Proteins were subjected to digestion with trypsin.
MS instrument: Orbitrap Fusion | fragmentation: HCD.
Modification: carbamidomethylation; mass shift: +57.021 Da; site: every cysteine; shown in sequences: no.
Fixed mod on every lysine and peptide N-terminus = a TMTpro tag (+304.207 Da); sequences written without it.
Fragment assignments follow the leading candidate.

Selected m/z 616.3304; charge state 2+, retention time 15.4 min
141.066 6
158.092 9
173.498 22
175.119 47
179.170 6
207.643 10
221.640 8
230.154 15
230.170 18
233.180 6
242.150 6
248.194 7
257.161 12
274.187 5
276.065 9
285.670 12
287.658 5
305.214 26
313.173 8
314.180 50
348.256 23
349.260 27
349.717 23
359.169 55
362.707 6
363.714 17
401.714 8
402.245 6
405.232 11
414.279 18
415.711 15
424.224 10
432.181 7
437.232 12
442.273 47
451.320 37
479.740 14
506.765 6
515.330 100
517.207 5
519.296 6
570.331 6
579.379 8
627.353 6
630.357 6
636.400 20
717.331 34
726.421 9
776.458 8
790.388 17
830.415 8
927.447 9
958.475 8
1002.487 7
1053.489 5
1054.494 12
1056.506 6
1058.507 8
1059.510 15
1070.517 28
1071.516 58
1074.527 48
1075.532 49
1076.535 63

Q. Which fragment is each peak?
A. 158.092 -> y1-NH3 | 175.119 -> y1 | 257.161 -> y2-NH3 | 274.187 -> y2 | 305.214 -> whole tag | 402.245 -> y3 | 414.279 -> a1 | 415.711 -> b4 2+ | 442.273 -> b1 | 479.740 -> b5 2+ | 515.330 -> y4 | 517.207 -> CDLQ internal | 630.357 -> y5 | 717.331 -> b3 | 790.388 -> y6 | 830.415 -> b4 | 958.475 -> b5

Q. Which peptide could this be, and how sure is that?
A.
1. HCDLQVR [99%]

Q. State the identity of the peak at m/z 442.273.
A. The peak at m/z 442.273 is assigned to b1, which represents the first residue (H), charge 1+.

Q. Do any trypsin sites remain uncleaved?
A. None were missed.